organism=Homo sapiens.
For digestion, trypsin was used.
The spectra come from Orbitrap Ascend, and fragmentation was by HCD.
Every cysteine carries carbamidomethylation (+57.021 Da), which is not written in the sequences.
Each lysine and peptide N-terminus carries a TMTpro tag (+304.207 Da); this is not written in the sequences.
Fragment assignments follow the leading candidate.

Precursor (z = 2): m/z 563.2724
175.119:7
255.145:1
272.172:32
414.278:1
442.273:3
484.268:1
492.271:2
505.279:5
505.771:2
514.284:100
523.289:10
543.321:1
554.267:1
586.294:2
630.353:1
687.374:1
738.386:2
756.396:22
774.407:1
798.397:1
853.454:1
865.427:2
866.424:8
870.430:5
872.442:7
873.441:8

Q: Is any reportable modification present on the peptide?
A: Yes, record phosphorylation on S5.

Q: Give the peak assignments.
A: 514.284 is precursor-H3PO4(2+) | 272.172 is y2 | 756.396 is b5-H3PO4 | 175.119 is y1 | 442.273 is b1 | 586.294 is y6-H3PO4 | 255.145 is y2-NH3 | 853.454 is b6-H3PO4 | 543.321 is b2 | 414.278 is a1 | 554.267 is precursor-H2O(2+) | 687.374 is b4 | 630.353 is b3

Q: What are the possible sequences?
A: HTSGS(+79.97)PR, 0.99

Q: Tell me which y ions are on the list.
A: y1 and y2.